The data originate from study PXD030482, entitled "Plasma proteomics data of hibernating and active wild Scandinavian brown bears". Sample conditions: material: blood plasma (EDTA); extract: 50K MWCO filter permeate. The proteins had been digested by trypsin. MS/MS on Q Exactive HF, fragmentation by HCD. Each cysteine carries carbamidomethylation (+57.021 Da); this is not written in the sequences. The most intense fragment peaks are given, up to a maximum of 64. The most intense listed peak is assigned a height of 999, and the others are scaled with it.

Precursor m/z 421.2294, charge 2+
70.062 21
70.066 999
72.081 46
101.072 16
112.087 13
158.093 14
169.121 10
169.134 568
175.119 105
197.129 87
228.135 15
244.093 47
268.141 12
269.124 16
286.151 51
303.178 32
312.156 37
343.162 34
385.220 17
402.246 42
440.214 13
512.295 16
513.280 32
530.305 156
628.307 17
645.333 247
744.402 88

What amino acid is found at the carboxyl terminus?
Arginine, written R.

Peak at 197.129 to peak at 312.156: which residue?
Gap 115.027: aspartate (D), residue mass 115.027.

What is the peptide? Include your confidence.
PVDQVQR
How sure: confident, 99%
Next best: none close

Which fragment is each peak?
175.119 y1; 303.178 y2; 402.246 y3; 530.305 y4; 645.333 y5; 744.402 y6; 197.129 b2; 312.156 b3; 440.214 b4; 158.093 y1-17; 286.151 y2-17; 385.220 y3-17; 512.295 y4-18; 513.280 y4-17; 628.307 y5-17; 169.134 a2; 228.135 internal QV; 244.093 internal DQ; 343.162 internal VDQ; 70.066 imm. P; 72.081 imm. V; 101.072 imm. Q; 112.087 imm. R-17